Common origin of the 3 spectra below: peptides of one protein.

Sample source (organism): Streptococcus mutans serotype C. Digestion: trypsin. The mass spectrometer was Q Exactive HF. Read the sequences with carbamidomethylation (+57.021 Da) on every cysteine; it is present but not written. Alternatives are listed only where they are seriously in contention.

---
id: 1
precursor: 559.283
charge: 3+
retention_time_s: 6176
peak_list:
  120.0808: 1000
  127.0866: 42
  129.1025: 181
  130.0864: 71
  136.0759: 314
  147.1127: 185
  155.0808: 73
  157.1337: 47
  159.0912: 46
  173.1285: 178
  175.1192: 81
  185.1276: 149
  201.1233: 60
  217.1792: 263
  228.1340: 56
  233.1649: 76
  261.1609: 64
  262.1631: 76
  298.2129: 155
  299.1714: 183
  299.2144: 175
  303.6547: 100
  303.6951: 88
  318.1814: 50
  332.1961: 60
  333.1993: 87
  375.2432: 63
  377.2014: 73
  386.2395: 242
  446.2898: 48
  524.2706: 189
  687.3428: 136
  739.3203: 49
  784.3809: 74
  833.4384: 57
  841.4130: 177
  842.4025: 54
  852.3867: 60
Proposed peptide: IQGLFFEGPYFTEK 99%
Ions assigned: {"147.1127": "y1", "377.2014": "y3", "524.2706": "y4", "687.3428": "y5", "784.3809": "y6", "841.4130": "y7", "299.1714": "b3", "129.1025": "y1-H2O", "130.0864": "y1-NH3", "127.0866": "internal-GP-CO", "155.0808": "internal-GP", "233.1649": "internal-LF-CO", "261.1609": "internal-LF", "318.1814": "internal-GLF", "120.0808": "Imm-F", "136.0759": "Imm-Y"}

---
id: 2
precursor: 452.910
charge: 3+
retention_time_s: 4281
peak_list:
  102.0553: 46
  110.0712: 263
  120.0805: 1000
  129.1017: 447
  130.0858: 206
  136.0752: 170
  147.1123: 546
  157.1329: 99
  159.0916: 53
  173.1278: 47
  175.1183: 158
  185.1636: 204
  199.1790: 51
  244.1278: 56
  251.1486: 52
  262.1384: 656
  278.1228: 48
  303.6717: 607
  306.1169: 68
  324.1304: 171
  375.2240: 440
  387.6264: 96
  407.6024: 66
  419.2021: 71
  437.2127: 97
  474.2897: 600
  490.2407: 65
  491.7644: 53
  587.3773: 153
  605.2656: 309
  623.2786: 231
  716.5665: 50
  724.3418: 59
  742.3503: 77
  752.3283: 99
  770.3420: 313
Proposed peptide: EGHLADFIVLDK 99%
Ions assigned: {"147.1123": "y1", "262.1384": "y2", "375.2240": "y3", "474.2897": "y4", "587.3773": "y5", "324.1304": "b3", "437.2127": "b4", "623.2786": "b6", "770.3420": "b7", "129.1017": "y1-H2O", "130.0858": "y1-NH3", "244.1278": "y2-H2O", "306.1169": "b3-H2O", "419.2021": "b4-H2O", "490.2407": "b5-H2O", "605.2656": "b6-H2O", "752.3283": "b7-H2O", "102.0553": "a1", "742.3503": "a7", "251.1486": "internal-HL", "110.0712": "Imm-H", "120.0805": "Imm-F"}

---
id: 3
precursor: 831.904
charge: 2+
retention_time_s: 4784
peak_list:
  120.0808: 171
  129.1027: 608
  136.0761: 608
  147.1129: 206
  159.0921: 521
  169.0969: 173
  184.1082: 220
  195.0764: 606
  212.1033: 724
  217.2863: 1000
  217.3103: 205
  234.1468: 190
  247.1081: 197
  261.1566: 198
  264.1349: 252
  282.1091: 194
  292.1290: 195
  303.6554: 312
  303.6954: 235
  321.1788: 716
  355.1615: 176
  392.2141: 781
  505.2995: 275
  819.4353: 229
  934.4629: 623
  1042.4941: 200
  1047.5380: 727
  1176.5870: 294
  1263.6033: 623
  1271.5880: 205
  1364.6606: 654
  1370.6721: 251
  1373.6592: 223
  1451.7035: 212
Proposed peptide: NPSTSELDQWLASSK 99%
Ions assigned: {"147.1129": "y1", "234.1468": "y2", "321.1788": "y3", "392.2141": "y4", "505.2995": "y5", "819.4353": "y7", "934.4629": "y8", "1047.5380": "y9", "1176.5870": "y10", "1364.6606": "y12", "1451.7035": "y13", "212.1033": "b2", "1271.5880": "b11", "129.1027": "y1-H2O", "195.0764": "b2-NH3", "282.1091": "b3-NH3", "184.1082": "a2", "159.0921": "Imm-W"}

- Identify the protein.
  N-acetylglucosamine-6-phosphate deacetylase (nagA, A0AAX1K083).

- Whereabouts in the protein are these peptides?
  IQGLFFEGPYFTEK (130-143), NPSTSELDQWLASSK (155-169), EGHLADFIVLDK (363-374).

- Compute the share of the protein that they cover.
  Coverage = 41/392 residues = 10%.